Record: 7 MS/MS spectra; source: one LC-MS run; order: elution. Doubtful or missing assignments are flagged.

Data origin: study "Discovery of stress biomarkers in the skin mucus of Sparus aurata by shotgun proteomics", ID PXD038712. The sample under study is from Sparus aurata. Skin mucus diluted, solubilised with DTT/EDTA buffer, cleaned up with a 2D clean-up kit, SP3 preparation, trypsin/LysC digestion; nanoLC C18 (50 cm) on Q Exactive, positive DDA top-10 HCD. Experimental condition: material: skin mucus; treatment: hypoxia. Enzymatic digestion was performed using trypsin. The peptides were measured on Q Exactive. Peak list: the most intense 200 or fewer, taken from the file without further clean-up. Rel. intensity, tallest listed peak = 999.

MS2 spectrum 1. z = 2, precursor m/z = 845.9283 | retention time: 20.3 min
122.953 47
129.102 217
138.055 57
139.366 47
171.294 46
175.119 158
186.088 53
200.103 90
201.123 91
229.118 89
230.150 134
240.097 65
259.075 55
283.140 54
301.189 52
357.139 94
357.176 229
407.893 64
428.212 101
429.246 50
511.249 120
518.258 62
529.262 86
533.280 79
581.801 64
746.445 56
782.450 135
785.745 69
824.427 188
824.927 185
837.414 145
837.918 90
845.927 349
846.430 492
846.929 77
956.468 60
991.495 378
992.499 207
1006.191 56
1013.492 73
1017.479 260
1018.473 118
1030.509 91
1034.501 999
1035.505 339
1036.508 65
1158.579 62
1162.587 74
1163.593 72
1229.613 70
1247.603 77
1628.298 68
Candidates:
#1 VEQATKPQFESGGR(+0.98)R, 85%
Marked peaks:
mz,ion
175.119,y1
533.280,y5
1034.501,y9
1162.587,y10
581.801,y10^2
229.118,b2
357.176,b3
428.212,b4
529.262,b5
1158.579,b10
1017.479,y9-NH3
511.249,b5-H2O
201.123,a2
837.414,precursor-NH3^2
845.927,precursor^2
200.103,int(QA)
230.150,int(TK)
301.189,int(ATK)
429.246,int(QATK)
837.918,precursor-NH3^2 13C
846.430,precursor^2 13C
846.929,precursor^2 13C2
1035.505,y9 13C
1036.508,y9 13C2
1163.593,y10 13C

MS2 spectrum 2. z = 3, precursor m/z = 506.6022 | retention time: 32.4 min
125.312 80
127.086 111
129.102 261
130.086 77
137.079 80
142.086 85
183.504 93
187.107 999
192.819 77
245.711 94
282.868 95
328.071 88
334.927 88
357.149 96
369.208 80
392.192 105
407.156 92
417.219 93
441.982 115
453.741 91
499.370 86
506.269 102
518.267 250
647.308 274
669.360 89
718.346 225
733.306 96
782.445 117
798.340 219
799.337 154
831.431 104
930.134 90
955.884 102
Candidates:
#1 KASLEGTLAETQNR, 90%
Marked peaks:
mz,ion
417.219,y3
518.267,y4
647.308,y5
718.346,y6
831.431,y7
669.360,b7-H2O
782.445,b8-H2O

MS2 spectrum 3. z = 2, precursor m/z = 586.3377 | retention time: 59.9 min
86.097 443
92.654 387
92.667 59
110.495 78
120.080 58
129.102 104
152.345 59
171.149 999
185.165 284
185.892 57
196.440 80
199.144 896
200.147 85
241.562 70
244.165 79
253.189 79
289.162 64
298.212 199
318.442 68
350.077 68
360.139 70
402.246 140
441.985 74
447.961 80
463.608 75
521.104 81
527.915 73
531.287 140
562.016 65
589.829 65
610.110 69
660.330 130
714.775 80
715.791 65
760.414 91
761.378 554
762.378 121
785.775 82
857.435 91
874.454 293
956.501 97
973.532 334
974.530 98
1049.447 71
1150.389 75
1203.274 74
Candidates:
#1 VVVITEELRN, 99%
Marked peaks:
mz,ion
289.162,y2
402.246,y3
531.287,y4
660.330,y5
761.378,y6
874.454,y7
973.532,y8
199.144,b2
298.212,b3
857.435,y7-NH3
956.501,y8-NH3
171.149,a2
360.139,int(TEE)
86.097,imm(L/I)
200.147,b2 13C
762.378,y6 13C
974.530,y8 13C

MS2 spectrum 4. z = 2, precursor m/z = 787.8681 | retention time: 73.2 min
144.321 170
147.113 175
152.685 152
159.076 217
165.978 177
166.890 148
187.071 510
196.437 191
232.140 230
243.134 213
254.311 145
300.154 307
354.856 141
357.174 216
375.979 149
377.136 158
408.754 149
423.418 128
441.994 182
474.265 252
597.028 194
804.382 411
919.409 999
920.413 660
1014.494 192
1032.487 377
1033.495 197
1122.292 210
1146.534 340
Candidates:
#1 DALENLN(+0.98)NTDIEGR, 98%
Marked peaks:
mz,ion
232.140,y2
474.265,y4
804.382,y7
919.409,y8
1032.487,y9
1146.534,y10
187.071,b2
300.154,b3
159.076,a2
243.134,int(LE)
357.174,int(LEN)
920.413,y8 13C
1033.495,y9 13C

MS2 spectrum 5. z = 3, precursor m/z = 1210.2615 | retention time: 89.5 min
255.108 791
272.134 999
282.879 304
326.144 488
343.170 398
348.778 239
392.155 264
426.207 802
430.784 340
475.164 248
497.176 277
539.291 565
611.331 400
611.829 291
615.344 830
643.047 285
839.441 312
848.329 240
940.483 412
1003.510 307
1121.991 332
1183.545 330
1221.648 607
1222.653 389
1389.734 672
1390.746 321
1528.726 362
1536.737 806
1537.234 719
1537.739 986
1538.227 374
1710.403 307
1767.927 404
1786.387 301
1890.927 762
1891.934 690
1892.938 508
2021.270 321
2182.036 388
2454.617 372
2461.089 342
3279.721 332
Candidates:
#1 N(+0.98)RATLPQYASSASVYQPEMGSPAPAITSHPGVTNK, 90%
Marked peaks:
mz,ion
615.344,y6
839.441,y8
940.483,y9
1221.648,y12
611.331,y12^2
1389.734,y14
1890.927,y19
2182.036,y21
1536.737,y30^2
272.134,b2
343.170,b3
255.108,b2-NH3
326.144,b3-NH3
426.207,b4-H2O
539.291,b5-H2O
611.829,y12^2 13C
1222.653,y12 13C
1390.746,y14 13C
1537.234,y30^2 13C
1537.739,y30^2 13C2
1891.934,y19 13C
1892.938,y19 13C2

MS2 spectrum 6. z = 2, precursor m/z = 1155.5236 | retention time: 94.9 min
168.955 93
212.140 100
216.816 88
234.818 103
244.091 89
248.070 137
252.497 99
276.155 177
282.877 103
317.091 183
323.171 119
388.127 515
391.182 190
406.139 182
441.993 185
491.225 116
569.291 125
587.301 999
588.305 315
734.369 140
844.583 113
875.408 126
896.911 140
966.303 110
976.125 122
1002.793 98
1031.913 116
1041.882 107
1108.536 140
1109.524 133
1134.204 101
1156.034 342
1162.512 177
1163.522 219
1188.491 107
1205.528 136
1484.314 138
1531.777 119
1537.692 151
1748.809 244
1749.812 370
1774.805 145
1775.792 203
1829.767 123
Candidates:
#1 SC(+57.02)SALPRADQ(+0.98)DTC(+57.02)LFPVDEK, 80%
#2 SC(+57.02)SALPRADQDTC(+57.02)LFPVDEK via the M+1 peak, 10%
Either deamidation, or the instrument picked a heavier isotope.
Marked peaks, taking the likeliest candidate:
mz,ion
276.155,y2
391.182,y3
587.301,y5
734.369,y6
1108.536,y9
248.070,b2
406.139,b4
569.291,y5-H2O
1774.805,y15-NH3
317.091,b3-H2O
388.127,b4-H2O
588.305,y5 13C

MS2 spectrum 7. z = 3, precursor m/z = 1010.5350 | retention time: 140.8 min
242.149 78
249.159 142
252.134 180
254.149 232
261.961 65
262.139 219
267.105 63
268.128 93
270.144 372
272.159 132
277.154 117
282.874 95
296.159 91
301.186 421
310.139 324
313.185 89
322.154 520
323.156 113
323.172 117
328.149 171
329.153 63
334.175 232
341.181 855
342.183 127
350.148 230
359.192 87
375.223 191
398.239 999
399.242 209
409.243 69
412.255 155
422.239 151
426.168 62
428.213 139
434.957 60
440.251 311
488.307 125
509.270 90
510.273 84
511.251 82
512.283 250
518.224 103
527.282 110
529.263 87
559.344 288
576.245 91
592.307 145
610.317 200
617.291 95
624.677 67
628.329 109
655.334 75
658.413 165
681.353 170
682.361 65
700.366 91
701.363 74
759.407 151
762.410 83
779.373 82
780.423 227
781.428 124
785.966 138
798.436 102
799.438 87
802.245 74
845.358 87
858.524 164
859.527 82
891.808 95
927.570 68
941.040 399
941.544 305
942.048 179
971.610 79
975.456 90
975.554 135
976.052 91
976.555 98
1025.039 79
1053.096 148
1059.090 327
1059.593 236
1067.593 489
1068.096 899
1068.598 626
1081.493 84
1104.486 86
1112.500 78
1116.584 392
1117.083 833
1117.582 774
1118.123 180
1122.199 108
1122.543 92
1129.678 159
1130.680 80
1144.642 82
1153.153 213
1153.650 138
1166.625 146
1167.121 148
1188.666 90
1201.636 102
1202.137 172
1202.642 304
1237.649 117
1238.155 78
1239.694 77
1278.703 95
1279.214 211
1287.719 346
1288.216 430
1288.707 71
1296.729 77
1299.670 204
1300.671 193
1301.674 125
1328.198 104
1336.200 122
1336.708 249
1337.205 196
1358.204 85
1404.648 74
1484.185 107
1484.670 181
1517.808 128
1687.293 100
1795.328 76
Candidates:
#1 GLTSPTAAVPSS(+79.97)PVDRGQVSAITVVALLDK, 90%
Marked peaks:
mz,ion
262.139,y2
375.223,y3
488.307,y4
559.344,y5
658.413,y6
858.524,y8
971.610,y9
1129.678,y11
941.040,y18^2
1116.584,y21^2
1201.636,y23^2
1336.200,y26^2
272.159,b3
359.192,b4
628.329,b7
798.436,b9
1328.198,b27^2
975.554,y19-H3PO4^2
1067.593,y21-H3PO4^2
254.149,b3-H2O
341.181,b4-H2O
610.317,b7-H2O
681.353,b8-H2O
780.423,b9-H2O
242.149,int(AAV)
252.134,int(PTA-H2O)
270.144,int(PTA)
329.153,int(DRG)
440.251,int(PTAAV)
342.183,b4-H2O 13C
682.361,b8-H2O 13C
781.428,b9-H2O 13C
799.438,b9 13C
859.527,y8 13C
941.544,y18^2 13C
942.048,y18^2 13C2
976.052,y19-H3PO4^2 13C
976.555,y19-H3PO4^2 13C2
1068.096,y21-H3PO4^2 13C
1068.598,y21-H3PO4^2 13C2
1117.083,y21^2 13C
1117.582,y21^2 13C2
1130.680,y11 13C
1202.137,y23^2 13C
1202.642,y23^2 13C2
1336.708,y26^2 13C
1337.205,y26^2 13C2